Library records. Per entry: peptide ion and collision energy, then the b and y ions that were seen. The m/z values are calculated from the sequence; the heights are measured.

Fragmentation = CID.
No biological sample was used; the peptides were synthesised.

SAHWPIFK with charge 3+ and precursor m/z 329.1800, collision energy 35
147.113: I = 8 [y1+]; 148.571: I = 2 [b3++];
159.076: I = 30 [b2+]; 241.611: I = 24 [b4++];
252.663: I = 45 [y4++]; 290.137: I = 35 [b5++];
294.181: I = 100 [y2+]; 296.135: I = 17 [b3+];
345.702: I = 9 [y5++]; 346.679: I = 26 [b6++];
407.265: I = 35 [y3+]; 414.232: I = 75 [y6++];
420.214: I = 5 [b7++]; 449.750: I = 71 [y7++];
482.215: I = 10 [b4+]; 504.318: I = 23 [y4+];
579.267: I = 16 [b5+]; 690.397: I = 2 [y5+];
692.352: I = 2 [b6+]

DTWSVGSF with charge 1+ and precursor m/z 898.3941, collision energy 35
403.161: I = 5 [b3+]; 409.208: I = 6 [y4+];
490.193: I = 3 [b4+]; 496.240: I = 7 [y5+];
589.262: I = 15 [b5+]; 646.283: I = 28 [b6+];
682.320: I = 14 [y6+]; 733.315: I = 100 [b7+];
783.367: I = 4 [y7+]

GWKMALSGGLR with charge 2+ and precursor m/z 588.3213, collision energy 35
244.108: I = 5 [b2+]; 345.224: I = 2 [y3+];
372.203: I = 6 [b3+]; 402.246: I = 13 [y4+];
444.723: I = 3 [b9++]; 466.771: I = 68 [y9++];
489.278: I = 31 [y5+]; 503.243: I = 27 [b4+];
559.811: I = 20 [y10++]; 574.281: I = 17 [b5+];
602.362: I = 27 [y6+]; 673.399: I = 65 [y7+];
687.365: I = 17 [b6+]; 774.397: I = 7 [b7+];
804.440: I = 100 [y8+]; 831.418: I = 2 [b8+];
932.535: I = 12 [y9+]; 1001.524: I = 3 [b10+]

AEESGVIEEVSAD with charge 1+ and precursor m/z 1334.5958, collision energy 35
573.251: I = 3 [b6+]; 649.268: I = 3 [y6+];
686.336: I = 12 [b7+]; 762.352: I = 5 [y7+];
815.378: I = 12 [b8+]; 861.420: I = 1 [y8+];
918.441: I = 2 [y9+]; 944.421: I = 33 [b9+];
1005.474: I = 2 [y10+]; 1043.489: I = 100 [b10+];
1130.521: I = 39 [b11+]; 1134.516: I = 3 [y11+];
1201.558: I = 73 [b12+]; 1263.559: I = 3 [y12+]

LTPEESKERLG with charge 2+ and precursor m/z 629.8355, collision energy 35
345.224: I = 1 [y3+]; 409.722: I = 1 [y7++];
441.234: I = 7 [b4+]; 457.727: I = 1 [b8++];
474.267: I = 3 [y4+]; 522.770: I = 100 [y9++];
535.777: I = 4 [b9++]; 570.277: I = 1 [b5+];
573.293: I = 4 [y10++]; 592.320: I = 12 [b10++];
602.362: I = 4 [y5+]; 689.394: I = 3 [y6+];
785.404: I = 2 [b7+]; 818.437: I = 3 [y7+];
1044.532: I = 7 [y9+]

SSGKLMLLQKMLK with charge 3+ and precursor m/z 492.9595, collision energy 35
147.113: I = 6 [y1+]; 175.071: I = 5 [b2+];
260.197: I = 6 [y2+]; 324.199: I = 3 [y5++];
359.202: I = 2 [b7++]; 360.188: I = 5 [b4+];
380.741: I = 17 [y6++]; 391.237: I = 13 [y3+];
415.744: I = 3 [b8++]; 437.283: I = 9 [y7++];
473.272: I = 6 [b5+]; 479.773: I = 3 [b9++];
502.803: I = 7 [y8++]; 519.332: I = 18 [y4+];
543.821: I = 4 [b10++]; 559.345: I = 35 [y9++];
604.312: I = 19 [b6+]; 609.341: I = 13 [b11++];
623.393: I = 9 [y10++]; 647.391: I = 38 [y5+];
651.904: I = 100 [y11++]; 665.883: I = 21 [b12++];
695.420: I = 22 [y12++]; 717.396: I = 42 [b7+];
760.475: I = 21 [y6+]; 830.480: I = 9 [b8+];
873.559: I = 6 [y7+]; 958.539: I = 5 [b9+];
1004.599: I = 2 [y8+]